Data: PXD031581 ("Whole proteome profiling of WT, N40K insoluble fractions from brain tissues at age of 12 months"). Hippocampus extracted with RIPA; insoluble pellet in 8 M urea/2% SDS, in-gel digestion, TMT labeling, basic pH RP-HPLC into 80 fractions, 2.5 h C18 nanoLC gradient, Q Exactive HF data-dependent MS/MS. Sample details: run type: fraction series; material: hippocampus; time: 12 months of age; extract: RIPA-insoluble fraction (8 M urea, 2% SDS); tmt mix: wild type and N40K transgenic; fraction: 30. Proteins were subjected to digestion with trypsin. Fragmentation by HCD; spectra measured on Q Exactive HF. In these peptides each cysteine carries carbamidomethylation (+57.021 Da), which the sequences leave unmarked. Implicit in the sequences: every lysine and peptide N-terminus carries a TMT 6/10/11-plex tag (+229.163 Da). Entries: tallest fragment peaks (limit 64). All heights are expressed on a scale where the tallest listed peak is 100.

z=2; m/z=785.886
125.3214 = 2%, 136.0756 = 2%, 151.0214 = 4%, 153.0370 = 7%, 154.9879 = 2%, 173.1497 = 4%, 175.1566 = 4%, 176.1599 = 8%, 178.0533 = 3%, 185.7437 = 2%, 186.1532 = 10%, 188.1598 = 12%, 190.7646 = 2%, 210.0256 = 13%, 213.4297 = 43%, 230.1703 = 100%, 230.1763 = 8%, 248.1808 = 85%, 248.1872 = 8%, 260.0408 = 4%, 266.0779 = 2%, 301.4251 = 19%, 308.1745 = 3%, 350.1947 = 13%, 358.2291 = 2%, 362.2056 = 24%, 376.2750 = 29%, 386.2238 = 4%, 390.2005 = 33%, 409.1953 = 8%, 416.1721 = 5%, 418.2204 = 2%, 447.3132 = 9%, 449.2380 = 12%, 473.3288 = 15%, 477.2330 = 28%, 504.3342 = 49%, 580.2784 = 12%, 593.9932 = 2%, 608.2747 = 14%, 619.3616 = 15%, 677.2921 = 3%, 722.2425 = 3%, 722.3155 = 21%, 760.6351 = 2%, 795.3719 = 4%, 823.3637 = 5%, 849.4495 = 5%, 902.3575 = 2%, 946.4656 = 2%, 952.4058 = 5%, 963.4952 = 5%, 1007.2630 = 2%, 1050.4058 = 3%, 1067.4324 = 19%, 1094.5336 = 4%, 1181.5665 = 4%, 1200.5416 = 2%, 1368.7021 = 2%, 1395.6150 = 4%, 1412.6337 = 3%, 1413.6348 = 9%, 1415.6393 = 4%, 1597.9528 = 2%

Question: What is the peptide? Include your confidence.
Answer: CSMNTEDGAK
Probability: 0.99

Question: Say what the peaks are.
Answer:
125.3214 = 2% [none], 136.0756 = 2% [none], 151.0214 = 4% [none], 153.0370 = 7% [none], 154.9879 = 2% [none], 173.1497 = 4% [none], 175.1566 = 4% [none], 176.1599 = 8% [none], 178.0533 = 3% [none], 185.7437 = 2% [none], 186.1532 = 10% [none], 188.1598 = 12% [none], 190.7646 = 2% [none], 210.0256 = 13% [none], 213.4297 = 43% [none], 230.1703 = 100% [whole tag], 230.1763 = 8% [none], 248.1808 = 85% [none], 248.1872 = 8% [none], 260.0408 = 4% [none], 266.0779 = 2% [none], 301.4251 = 19% [none], 308.1745 = 3% [none], 350.1947 = 13% [none], 358.2291 = 2% [none], 362.2056 = 24% [a1], 376.2750 = 29% [y1], 386.2238 = 4% [none], 390.2005 = 33% [b1], 409.1953 = 8% [none], 416.1721 = 5% [none], 418.2204 = 2% [none], 447.3132 = 9% [y2], 449.2380 = 12% [a2], 473.3288 = 15% [none], 477.2330 = 28% [b2], 504.3342 = 49% [y3], 580.2784 = 12% [a3], 593.9932 = 2% [none], 608.2747 = 14% [b3], 619.3616 = 15% [y4], 677.2921 = 3% [none], 722.2425 = 3% [none], 722.3155 = 21% [b4], 760.6351 = 2% [none], 795.3719 = 4% [a5], 823.3637 = 5% [b5], 849.4495 = 5% [y6], 902.3575 = 2% [none], 946.4656 = 2% [y7-NH3], 952.4058 = 5% [b6], 963.4952 = 5% [y7], 1007.2630 = 2% [none], 1050.4058 = 3% [b7-NH3], 1067.4324 = 19% [b7], 1094.5336 = 4% [y8], 1181.5665 = 4% [y9], 1200.5416 = 2% [none], 1368.7021 = 2% [none], 1395.6150 = 4% [none], 1412.6337 = 3% [none], 1413.6348 = 9% [none], 1415.6393 = 4% [none], 1597.9528 = 2% [none]

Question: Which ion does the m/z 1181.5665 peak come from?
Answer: The peak at m/z 1181.5665 comes from y9, that is, the last 9 residues (SMNTEDGAK), charge 1+.

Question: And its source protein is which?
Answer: (E3-independent) E2 ubiquitin-conjugating enzyme UBE2O (Ube2o, Q6ZPJ3), residues 225 to 234.

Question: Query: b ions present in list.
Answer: b1, b2, b3, b4, b5, b6 and b7.

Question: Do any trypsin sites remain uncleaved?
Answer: Count: 0.